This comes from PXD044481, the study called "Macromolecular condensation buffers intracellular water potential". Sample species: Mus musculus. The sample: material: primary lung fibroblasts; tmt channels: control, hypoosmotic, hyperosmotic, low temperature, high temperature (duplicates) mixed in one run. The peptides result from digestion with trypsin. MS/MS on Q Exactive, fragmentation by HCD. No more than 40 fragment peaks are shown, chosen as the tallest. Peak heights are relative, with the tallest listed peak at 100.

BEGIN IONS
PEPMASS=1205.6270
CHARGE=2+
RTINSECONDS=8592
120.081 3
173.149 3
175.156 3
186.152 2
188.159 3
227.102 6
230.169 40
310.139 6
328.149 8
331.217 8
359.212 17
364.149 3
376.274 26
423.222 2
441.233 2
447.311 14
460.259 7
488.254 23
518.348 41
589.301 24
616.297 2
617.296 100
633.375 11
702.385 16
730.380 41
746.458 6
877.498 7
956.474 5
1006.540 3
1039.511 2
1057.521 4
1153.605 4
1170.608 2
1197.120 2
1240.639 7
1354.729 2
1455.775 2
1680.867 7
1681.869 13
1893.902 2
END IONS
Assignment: [+229.1629]-EEEIPETISFEMLDAAK[+229.1629] (very high, 99%)
Mods: a TMT 6/10/11-plex tag on the N-terminus and a TMT 6/10/11-plex tag on K17
Elemental formula: C101[13C]8H174N20[15N]2O36S
Theoretical neutral mass: 2409.2391 Da
Bonds covered: 15 of 16
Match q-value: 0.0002
Protein's organism: Mus musculus
Observed mass: 2409.239 Da
Order not fixed by the main ion series: P5-E6
Peak identities: 617.30 -> b3 | 730.38 -> b4 | 518.35 -> y3 | 230.17 -> whole tag | 376.27 -> y1 | 589.30 -> a3 | 488.25 -> b2 | 359.21 -> b1 | 702.39 -> a4 | 447.31 -> y2 | 1681.87 -> y13 M+1 | 633.38 -> y4 | 331.22 -> a1 | 328.15 -> PET internal | 1240.64 -> y9 | 460.26 -> a2 | 1680.87 -> y13 | 877.50 -> y6 | 310.14 -> PET-H2O internal | 746.46 -> y5 | 227.10 -> PE internal | 956.47 -> b6 | 1057.52 -> b7 | 1153.61 -> y8 | 1006.54 -> y7 | 120.08 -> imm(F) | 364.15 -> SFE internal | 1039.51 -> b7-H2O | 1197.12 -> precursor-NH3++ | 1170.61 -> b8 | 441.23 -> IPET internal